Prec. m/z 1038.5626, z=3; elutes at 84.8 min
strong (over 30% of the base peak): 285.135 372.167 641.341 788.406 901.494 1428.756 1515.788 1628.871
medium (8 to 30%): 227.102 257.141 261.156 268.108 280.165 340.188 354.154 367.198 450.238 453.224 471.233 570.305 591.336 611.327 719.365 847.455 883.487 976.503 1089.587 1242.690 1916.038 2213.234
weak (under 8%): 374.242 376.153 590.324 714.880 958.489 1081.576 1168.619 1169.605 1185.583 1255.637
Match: FHSVVAFLPTVSTVLSPEIIEKESEIGGK - confident, 99%
Mods: none | Elemental formula: C143H229N33O44 | Matched intensity: 86% | Precursor neutral mass: 3112.666 Da | Residues the ladder does not order: F1-H2, P9-V11, S12-V14, P17-I19, S24-E25, G27-K29
Interpreted peaks: internal PE 227.10, a2+ 257.14, y3+ 261.16, b2+ 285.14, internal PEI 340.19, b3-H2O+ 354.15, b3+ 372.17, y4+ 374.24, b4-H2O+ 453.22, b4+ 471.23, b5+ 570.31, y6+ 590.32, b6+ 641.34, y13++ 714.88, y7+ 719.37, b7+ 788.41, y8+ 847.46, b8-H2O+ 883.49, b8+ 901.49, y9-H2O+ 958.49, y9+ 976.50, b10-H2O+ 1081.58, y10+ 1089.59, y13+ 1428.76, y14+ 1515.79, y15+ 1628.87, y18+ 1916.04, y21+ 2213.23

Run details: The sample under study is from Arabidopsis thaliana. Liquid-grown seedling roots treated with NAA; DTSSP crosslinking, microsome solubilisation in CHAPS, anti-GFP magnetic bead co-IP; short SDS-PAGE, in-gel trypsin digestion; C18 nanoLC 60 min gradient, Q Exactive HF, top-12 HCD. Recorded for this sample: strain: Col-0; material: roots; treatment: naphthyl acetic acid; dose: 5 µM; time: 3 days after treatment (17 days growth); medium: 0.3x Murashige and Skoog, 1% sucrose, liquid; extract: anti-GFP co-immunoprecipitation of crosslinked microsomes. Digest: trypsin.